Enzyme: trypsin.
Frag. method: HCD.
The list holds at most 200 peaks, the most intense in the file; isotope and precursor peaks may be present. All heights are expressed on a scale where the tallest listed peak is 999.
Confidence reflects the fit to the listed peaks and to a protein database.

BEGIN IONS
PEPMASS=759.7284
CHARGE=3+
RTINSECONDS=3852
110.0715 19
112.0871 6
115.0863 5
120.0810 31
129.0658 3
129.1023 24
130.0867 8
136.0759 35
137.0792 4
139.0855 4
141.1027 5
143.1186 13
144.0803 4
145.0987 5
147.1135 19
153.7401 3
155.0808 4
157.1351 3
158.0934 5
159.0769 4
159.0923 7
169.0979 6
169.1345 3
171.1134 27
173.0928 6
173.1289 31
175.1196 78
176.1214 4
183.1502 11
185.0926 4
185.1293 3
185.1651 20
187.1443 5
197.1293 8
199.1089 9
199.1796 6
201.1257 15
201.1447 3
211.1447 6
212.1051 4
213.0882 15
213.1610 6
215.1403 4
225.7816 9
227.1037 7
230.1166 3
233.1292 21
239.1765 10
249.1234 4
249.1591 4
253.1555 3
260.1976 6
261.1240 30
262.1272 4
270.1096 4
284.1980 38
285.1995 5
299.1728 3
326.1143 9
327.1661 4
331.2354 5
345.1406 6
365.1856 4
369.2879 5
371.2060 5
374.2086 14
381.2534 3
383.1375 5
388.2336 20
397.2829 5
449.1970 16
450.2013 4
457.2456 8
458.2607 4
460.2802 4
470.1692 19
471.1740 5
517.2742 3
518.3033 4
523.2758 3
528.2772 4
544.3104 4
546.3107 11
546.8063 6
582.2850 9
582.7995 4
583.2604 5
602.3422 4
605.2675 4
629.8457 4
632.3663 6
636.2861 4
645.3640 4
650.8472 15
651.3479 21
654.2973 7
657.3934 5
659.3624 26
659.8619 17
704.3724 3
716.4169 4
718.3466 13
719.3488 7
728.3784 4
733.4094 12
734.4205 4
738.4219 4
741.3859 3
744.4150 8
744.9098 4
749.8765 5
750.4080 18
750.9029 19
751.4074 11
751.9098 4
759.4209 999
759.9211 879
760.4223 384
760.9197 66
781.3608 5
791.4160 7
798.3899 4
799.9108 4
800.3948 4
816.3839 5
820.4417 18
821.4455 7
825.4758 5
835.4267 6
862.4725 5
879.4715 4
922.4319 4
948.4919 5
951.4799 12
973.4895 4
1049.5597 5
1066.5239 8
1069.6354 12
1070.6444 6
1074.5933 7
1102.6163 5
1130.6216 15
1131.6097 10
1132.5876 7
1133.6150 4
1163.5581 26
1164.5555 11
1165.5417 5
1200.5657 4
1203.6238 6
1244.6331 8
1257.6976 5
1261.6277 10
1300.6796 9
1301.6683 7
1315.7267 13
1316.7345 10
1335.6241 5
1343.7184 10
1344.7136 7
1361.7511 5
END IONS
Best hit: VALIPYITAGDPDMSTTAEALK, probability 0.99
Elemental formula: C101H165N23O34S
Bonds covered: 15 of 21
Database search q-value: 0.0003
Neutral mass: 2276.163 Da
Fragment annotation: y1-18 at 129.1023, y1-17 at 130.0867, imm(Y) at 136.0759, imm(Y) isotope at 137.0792, a2 at 143.1186, y1 at 147.1135, b2 at 171.1134, internal TAG-18 at 212.1051, internal TAG at 230.1166, y2 at 260.1976, internal GDP at 270.1096, b3 at 284.1980, b3 isotope at 285.1995, y3 at 331.2354, internal TAGD at 345.1406, a4 at 369.2879, internal IPY at 374.2086, b4 at 397.2829, y4 at 460.2802, y11(2+) at 582.2850, y6 at 632.3663, b6 at 657.3934, y7 at 733.4094, y8 at 820.4417, y8 isotope at 821.4455, y9 at 951.4799, y10 at 1066.5239, y11 at 1163.5581, y11 isotope at 1164.5555, y13 at 1335.6241